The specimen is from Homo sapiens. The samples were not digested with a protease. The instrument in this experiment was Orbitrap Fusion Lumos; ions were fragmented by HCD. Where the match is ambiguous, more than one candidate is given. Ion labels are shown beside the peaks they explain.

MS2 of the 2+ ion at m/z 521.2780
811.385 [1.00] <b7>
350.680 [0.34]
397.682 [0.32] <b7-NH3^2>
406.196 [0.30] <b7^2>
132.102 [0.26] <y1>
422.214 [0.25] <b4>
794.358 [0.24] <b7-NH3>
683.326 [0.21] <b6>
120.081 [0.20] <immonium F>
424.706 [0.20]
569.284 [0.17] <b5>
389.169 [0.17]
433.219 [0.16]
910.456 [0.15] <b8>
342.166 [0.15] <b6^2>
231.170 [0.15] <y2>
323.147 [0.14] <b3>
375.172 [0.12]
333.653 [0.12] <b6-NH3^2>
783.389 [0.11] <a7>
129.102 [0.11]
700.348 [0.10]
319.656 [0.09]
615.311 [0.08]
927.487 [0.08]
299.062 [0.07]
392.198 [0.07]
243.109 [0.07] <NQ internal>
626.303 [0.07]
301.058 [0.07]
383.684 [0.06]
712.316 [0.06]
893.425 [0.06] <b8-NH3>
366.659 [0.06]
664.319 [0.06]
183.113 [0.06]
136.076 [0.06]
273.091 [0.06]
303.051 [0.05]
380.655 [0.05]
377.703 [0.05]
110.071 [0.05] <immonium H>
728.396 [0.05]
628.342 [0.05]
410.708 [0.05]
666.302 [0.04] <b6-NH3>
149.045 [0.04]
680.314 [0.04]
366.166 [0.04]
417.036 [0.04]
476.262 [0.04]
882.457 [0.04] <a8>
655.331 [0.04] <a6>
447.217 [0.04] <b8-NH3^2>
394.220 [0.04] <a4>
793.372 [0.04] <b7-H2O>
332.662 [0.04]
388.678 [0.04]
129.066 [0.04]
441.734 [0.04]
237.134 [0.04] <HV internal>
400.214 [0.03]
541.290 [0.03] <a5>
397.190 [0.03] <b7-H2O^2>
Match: GQHVFNQVI, 0.99
PTMs: none; Formula: C47H72N14O13; Mass error: +1.1 ppm; Matched intensity: 60%; Cleavages seen: 6 of 8; From protein: ATP-binding cassette sub-family C member 6 (ABCC6, O95255); Location: 788-796; Taxon: Homo sapiens; Order not shown by the fragments: G1-H3